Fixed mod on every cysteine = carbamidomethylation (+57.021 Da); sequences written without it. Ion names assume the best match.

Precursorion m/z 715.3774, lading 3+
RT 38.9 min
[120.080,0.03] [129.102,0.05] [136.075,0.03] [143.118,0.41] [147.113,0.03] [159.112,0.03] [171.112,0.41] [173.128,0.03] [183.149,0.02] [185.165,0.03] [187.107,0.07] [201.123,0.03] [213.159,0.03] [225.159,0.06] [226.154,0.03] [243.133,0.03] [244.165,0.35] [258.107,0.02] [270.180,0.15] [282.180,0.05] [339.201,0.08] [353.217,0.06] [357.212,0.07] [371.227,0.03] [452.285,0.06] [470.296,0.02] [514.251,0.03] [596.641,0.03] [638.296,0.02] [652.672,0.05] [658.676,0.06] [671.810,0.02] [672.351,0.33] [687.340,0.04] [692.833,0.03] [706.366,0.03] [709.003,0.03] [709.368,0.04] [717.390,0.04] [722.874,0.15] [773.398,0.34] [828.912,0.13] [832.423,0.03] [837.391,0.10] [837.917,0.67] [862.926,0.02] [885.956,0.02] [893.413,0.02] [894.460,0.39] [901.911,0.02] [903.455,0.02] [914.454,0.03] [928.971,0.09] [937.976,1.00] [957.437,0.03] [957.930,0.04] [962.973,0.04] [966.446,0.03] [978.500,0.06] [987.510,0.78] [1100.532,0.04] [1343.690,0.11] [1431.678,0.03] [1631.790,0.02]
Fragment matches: 147.113: y1+ +K, 244.165: y2+ +P, 717.390: y6+, 832.423: y7+ +D, 903.455: y8+ +A, 1343.690: y12+, 672.351: y12++, 722.874: y13++ +T, 773.398: y14++ +T, 837.917: y15++ +E, 937.976: y17++ +SL, 987.510: y18++ +V, 658.676: y18+++, 171.112: b2+ +AV, 270.180: b3+ +V, 357.212: b4+ +S, 470.296: b5+ +L, 129.102: y1-H2O+, 226.154: y2-H2O+, 828.912: y15-H2O++, 885.956: y16-NH3++, 928.971: y17-H2O++, 978.500: y18-H2O++, 339.201: b4-H2O+, 452.285: b5-H2O+, 143.118: a2+, 709.368: precursor-H2O+++, 159.112: internal-VS-CO, 173.128: internal-SL-CO, 187.107: internal-VS, 201.123: internal-SL, 243.133: internal-LE
Best hit: AVVSLETTPSQKADWSSIPK, 0.99
Explained intensity: 80%
Residues the ladder does not order: A1-V2, P9-K12, W15-I18

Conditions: Conditions of this sample: run type: standard. Spectra were acquired by HCD fragmentation. The peptides are synthetic standards.